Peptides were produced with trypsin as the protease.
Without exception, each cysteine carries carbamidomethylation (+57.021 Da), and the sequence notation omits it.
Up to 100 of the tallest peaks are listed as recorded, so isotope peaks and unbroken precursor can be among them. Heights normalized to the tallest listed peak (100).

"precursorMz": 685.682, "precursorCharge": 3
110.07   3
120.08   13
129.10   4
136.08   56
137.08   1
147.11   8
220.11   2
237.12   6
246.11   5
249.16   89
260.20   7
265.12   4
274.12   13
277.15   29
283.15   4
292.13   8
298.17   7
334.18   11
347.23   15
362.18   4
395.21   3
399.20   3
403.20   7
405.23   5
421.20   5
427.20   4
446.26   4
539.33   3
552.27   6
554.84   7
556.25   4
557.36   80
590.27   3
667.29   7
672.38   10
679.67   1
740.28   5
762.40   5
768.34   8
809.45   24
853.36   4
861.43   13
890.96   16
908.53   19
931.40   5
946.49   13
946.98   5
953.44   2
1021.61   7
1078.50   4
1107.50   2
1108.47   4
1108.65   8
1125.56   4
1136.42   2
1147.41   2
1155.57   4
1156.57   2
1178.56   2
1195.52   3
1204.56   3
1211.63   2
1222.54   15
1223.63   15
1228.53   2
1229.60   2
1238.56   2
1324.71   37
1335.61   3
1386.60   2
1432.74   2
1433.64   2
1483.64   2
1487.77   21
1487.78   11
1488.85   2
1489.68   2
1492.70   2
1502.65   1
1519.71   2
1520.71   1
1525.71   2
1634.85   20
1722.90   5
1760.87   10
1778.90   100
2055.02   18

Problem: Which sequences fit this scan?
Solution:
  YLGSFYTDSLVHDPLSLK - 0.99

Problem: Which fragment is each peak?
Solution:
110.07,imm. H
129.10,y1-H2O
136.08,imm. Y
137.08,imm. Y 13C
147.11,y1
249.16,a2
260.20,y2
274.12,internal GSF-H2O
277.15,b2
292.13,internal GSF
298.17,internal PLS
334.18,b3
347.23,y3
403.20,b4-H2O
405.23,y7++
421.20,b4
446.26,y8-NH3++
554.84,y10++
557.36,y5
672.38,y6
679.67,precursor-H2O+++
809.45,y7
861.43,y15++
908.53,y8
946.49,y17++
946.98,y17++ 13C
1021.61,y9
1108.65,y10
1223.63,y11
1324.71,y12
1487.78,y13
1634.85,y14
1760.87,y16-H2O
1778.90,y16
2055.02,precursor

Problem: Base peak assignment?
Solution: The identity of the m/z 1778.90 peak is y16: the last 16 residues (GSFYTDSLVHDPLSLK), charge 1+.